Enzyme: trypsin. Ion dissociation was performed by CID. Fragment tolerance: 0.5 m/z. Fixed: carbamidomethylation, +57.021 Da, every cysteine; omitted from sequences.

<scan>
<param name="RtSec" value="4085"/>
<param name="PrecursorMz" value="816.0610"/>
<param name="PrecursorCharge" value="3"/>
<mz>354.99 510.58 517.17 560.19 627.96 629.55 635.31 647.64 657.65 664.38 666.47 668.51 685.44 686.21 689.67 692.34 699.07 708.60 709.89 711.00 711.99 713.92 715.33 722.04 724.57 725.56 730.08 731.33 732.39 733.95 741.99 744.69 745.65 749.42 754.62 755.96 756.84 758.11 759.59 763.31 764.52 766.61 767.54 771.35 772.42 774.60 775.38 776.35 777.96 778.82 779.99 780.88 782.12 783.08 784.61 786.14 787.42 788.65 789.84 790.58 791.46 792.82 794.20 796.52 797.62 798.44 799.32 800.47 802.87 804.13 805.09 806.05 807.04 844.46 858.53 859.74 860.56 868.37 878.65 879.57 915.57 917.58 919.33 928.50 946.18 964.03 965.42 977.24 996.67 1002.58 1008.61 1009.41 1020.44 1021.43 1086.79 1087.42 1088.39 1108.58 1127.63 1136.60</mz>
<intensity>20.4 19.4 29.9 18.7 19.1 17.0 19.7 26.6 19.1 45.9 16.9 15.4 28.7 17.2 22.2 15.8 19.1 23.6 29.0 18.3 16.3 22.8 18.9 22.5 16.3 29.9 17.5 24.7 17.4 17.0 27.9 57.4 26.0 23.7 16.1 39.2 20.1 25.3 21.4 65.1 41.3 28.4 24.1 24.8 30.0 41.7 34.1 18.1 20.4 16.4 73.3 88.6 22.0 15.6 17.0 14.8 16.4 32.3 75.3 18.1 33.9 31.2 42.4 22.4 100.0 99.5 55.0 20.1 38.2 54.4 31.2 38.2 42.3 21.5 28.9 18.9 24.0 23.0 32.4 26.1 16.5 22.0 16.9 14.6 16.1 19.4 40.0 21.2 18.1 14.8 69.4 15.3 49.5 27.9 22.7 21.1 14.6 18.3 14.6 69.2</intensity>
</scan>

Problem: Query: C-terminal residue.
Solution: Arginine (R)

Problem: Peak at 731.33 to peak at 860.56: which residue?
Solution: That is a gap of 129.23, so it matches glutamate (E) (residue mass 129.04).

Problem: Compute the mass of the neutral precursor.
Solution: 2445.161 Da. Working: subtract the proton mass 1.00728 from the m/z, then multiply by 3.

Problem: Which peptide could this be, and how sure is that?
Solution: GLLFPYGHEELAVCEDVDQVR
Chance of being right: 99%
Other possibilities: nothing close

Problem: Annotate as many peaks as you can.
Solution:
y_17 2+	1008.61
b_20 2+	1136.60
y_8	1020.44
b_12 2+	664.38
b_14 2+	794.20
b_17 2+	965.42
y_15 2+	878.65
y_4	517.17
b_15 2+	858.53
y_8 M+1	1021.43
y_6	731.33
y_7	860.56
b_13 2+	713.92

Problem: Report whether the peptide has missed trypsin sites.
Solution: Missed cleavages: none.

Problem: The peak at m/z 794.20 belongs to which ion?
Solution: The annotation at m/z 794.20 is b_14 2+, which stands for the first 14 residues (GLLFPYGHEELAVC), charge 2+.

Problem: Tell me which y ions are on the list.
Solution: y4, y6, y7, y8, y15 and y17.